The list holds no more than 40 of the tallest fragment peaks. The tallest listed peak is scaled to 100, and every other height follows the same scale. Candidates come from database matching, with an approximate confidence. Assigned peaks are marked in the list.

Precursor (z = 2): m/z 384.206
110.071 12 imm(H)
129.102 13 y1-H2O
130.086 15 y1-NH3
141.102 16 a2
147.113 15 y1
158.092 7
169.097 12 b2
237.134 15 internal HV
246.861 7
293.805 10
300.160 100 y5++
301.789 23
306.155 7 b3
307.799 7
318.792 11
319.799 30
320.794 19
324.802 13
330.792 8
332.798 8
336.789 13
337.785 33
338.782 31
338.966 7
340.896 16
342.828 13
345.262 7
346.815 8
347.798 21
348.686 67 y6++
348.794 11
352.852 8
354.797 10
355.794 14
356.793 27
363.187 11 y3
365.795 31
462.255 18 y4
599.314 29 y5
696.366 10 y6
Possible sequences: {"APHVSEK": "near certain, 99%"}
Chemical formula: C33H54N10O11 | Cleavages seen: 5 of 6 | Observed mass: 766.397 Da | Order taken from the database: S5-E6

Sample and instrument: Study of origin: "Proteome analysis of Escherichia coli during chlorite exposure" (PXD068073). Source organism: Escherichia coli. The protease used was trypsin. MS instrument: Orbitrap Astral.